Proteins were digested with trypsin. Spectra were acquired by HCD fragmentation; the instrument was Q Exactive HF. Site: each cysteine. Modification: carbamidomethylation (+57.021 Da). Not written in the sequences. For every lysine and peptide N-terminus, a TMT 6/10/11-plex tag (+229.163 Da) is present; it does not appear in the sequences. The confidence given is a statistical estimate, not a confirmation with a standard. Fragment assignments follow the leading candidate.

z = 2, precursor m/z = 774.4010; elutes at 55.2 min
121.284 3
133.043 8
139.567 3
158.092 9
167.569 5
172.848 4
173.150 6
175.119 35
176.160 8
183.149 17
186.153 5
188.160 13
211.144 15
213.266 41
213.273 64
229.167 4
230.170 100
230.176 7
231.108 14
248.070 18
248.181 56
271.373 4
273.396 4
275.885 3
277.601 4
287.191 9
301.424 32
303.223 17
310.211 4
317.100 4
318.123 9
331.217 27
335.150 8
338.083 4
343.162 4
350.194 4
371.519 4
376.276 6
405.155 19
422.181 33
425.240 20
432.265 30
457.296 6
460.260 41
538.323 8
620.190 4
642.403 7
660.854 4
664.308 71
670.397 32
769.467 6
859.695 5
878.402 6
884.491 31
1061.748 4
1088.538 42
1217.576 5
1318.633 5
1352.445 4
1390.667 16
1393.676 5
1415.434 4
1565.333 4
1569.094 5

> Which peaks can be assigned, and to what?
175.119 y1; 335.150 y2; 422.181 y3; 664.308 y5; 878.402 y7; 1088.538 y9; 1217.576 y10; 331.217 b1; 460.260 b2; 670.397 b4; 769.467 b5; 884.491 b6; 158.092 y1-NH3; 318.123 y2-NH3; 405.155 y3-NH3; 303.223 a1; 432.265 a2; 642.403 a4; 183.149 internal PL-CO; 211.144 internal PL; 248.070 internal SC; 310.211 internal PLV; 425.240 internal PLVD; 538.323 internal PLVDL; 133.043 imm(C(cam)); 230.170 cleaved tag

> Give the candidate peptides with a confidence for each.
1. TEPLVDLESCR [0.99]

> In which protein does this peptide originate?
Protein unc-80 homolog (Unc80, Q8BLN6), residues 1369 to 1379.

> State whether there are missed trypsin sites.
No site was missed.